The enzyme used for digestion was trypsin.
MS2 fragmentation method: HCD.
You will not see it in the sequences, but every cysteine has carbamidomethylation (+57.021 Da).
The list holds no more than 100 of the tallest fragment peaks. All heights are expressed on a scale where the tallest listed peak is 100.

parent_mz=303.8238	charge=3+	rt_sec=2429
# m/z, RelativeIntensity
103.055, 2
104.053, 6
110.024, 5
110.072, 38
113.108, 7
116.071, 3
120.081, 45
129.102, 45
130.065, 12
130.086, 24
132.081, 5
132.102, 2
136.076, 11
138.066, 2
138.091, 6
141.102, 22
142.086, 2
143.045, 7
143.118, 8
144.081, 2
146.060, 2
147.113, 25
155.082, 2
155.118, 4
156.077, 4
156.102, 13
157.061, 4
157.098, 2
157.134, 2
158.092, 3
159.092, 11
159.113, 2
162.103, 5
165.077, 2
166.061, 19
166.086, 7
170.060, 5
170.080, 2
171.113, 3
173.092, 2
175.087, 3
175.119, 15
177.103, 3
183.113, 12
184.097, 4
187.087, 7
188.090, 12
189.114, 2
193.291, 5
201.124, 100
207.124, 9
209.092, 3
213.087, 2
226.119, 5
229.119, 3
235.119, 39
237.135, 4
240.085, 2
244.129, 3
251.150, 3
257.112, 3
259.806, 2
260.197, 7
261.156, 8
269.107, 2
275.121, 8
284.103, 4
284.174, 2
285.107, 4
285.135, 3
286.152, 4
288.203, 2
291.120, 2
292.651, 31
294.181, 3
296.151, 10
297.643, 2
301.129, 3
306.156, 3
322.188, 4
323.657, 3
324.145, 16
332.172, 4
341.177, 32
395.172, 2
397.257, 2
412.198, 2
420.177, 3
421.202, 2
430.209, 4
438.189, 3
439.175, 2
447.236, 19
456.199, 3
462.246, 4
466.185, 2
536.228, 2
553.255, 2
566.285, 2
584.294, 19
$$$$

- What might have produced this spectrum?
  1) DLPHWNK [99%]

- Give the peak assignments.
  201.124 [a2], 129.102 [y1-H2O], 110.072 [imm(H)], 341.177 [y5^2+], 292.651 [y4^2+], 147.113 [y1], 130.086 [y1-NH3], 584.294 [y4], 447.236 [y3], 159.092 [imm(W)], 261.156 [y2], 430.209 [y3-NH3], 229.119 [b2], 438.189 [int(HWN)], 244.129 [y2-NH3], 421.202 [int(PHW)], 566.285 [y4-H2O]